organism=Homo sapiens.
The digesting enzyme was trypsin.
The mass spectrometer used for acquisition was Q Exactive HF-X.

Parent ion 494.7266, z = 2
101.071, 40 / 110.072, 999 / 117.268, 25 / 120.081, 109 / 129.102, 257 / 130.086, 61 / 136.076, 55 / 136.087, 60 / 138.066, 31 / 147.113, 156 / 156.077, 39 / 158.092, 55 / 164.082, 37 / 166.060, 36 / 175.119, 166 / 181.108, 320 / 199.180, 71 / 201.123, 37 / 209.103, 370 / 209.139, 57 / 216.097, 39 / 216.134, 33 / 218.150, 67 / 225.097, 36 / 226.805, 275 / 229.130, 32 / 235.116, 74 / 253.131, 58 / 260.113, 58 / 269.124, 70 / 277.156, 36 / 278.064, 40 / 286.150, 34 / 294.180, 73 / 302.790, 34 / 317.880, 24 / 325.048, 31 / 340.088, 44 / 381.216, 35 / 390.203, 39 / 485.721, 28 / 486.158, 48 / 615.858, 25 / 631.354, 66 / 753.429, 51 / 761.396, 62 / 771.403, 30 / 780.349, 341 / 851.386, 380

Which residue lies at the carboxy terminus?
R, arginine.

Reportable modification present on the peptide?
Modified: yes (methylthio (MMTS) blocking on C3).

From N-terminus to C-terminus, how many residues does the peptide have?
Number of residues: 8.

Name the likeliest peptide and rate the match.
HAC[+45.9877]QLSQR
Confidence in the match: near certain, 99%

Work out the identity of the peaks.
101.071 imm. Q
110.072 imm. H
158.092 y1-NH3
175.119 y1
181.108 a2
201.123 LS internal
209.103 b2
216.097 SQ internal
278.064 C[+45.9877]Q internal
286.150 y2-NH3
340.088 b3-H2O
485.721 p-H2O^2+
486.158 b4
631.354 y5
780.349 y6
851.386 y7

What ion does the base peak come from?
For m/z 110.072, the assignment is imm. H: the immonium ion of histidine.

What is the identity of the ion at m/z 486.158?
The signal at m/z 486.158 is annotated b4: the first 4 residues (HACQ), charge 1+.